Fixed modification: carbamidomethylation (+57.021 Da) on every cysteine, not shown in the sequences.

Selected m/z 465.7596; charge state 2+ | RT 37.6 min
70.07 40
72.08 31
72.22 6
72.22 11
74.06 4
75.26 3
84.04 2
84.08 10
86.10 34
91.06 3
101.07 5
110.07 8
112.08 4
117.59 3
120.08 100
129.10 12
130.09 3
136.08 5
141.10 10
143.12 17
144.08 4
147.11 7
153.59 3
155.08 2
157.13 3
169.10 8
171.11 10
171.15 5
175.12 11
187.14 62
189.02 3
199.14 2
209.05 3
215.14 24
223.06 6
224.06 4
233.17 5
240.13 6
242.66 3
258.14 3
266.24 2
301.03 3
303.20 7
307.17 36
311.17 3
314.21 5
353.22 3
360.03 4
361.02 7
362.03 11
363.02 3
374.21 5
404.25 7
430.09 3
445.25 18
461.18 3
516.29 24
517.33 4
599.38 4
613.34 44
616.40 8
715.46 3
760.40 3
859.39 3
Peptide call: GLFPAAAQR
ID confidence: 0.99
Mods: none
Theoretical neutral mass: 929.5083 Da
Backbone bonds with an ion: 6 of 8
Source protein: Csm6 6H domain-containing protein (NITMOv2_4618, A0A0K2GJ71)
Location: 170-178
Species: Nitrospira moscoviensis
Measured neutral mass: 929.505 Da
Order taken from the database: G1-L2, A7-Q8
Fragment matches: 120.08 imm(F) | 613.34 y6 | 70.07 imm(P) | 307.17 y6^2 | 86.10 imm(L/I) | 516.29 y5 | 445.25 y4 | 143.12 a2 | 175.12 y1 | 141.10 int(PA-CO) | 171.11 b2 | 169.10 int(PA) | 240.13 int(PAA) | 101.07 imm(Q) | 374.21 y3 | 760.40 y7 | 311.17 int(PAAA) | 84.04 imm(Q-NH3)

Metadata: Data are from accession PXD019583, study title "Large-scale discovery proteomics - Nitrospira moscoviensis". Sample from Nitrospira moscoviensis. Digestion was done with trypsin. The data come from Q Exactive.